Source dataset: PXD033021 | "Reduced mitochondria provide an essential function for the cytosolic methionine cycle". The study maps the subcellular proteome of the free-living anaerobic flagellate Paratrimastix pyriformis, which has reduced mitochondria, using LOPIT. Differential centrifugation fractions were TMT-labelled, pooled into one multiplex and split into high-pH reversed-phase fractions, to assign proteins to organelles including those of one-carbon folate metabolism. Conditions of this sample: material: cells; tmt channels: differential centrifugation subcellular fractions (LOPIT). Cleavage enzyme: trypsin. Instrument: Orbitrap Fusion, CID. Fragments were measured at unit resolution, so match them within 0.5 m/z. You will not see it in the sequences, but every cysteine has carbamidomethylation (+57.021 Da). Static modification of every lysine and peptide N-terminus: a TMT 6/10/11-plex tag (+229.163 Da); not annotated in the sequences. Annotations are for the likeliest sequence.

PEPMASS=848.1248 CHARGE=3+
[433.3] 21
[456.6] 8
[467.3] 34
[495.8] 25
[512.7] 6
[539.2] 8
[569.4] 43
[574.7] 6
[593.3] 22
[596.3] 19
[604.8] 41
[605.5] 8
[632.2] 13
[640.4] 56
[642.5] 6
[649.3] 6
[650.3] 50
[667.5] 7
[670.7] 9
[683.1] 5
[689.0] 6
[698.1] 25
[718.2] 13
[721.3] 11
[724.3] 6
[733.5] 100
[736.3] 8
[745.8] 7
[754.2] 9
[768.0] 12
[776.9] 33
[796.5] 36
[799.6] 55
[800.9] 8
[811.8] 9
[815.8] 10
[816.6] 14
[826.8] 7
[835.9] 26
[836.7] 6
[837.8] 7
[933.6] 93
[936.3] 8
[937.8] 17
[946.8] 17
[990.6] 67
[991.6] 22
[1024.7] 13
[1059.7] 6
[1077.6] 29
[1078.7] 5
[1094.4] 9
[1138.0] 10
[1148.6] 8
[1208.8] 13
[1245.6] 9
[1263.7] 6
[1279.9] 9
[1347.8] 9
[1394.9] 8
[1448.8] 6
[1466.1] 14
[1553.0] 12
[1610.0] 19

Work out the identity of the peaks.
433.3 y_2, 593.3 y_3, 650.3 y_4, 721.3 y_5, 933.6 y_7, 467.3 y_7^2, 990.6 y_8, 495.8 y_8^2, 1077.6 y_9, 539.2 y_9^2, 1148.6 y_10, 574.7 y_10^2, 1263.7 y_11, 456.6 b_2, 569.4 b_3, 670.7 b_4, 799.6 b_5, 1024.7 b_7, 1138.0 b_8, 1208.8 b_9, 1279.9 b_10, 640.4 b_10^2, 1394.9 b_11, 698.1 b_11^2, 1466.1 b_12, 733.5 b_12^2, 1553.0 b_13, 776.9 b_13^2, 1610.0 b_14, 1059.7 y_9-H2O, 1245.6 y_11-H2O, 689.0 b_11-H2O^2, 768.0 b_13-H2O^2, 796.5 b_14-H2O^2, 642.5 a_4, 991.6 y_8+i, 1078.7 y_9+i

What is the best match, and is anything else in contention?
LLLTEPQLAADASGPDAGCGK
Chance of being right: 99%

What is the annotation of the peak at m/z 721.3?
The peak at m/z 721.3 is the ion y_5, which here means the last 5 residues (AGCGK), charge 1+.

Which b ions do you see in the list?
b2, b3, b4, b5, b7, b8, b9, b10, b11, b12, b13 and b14.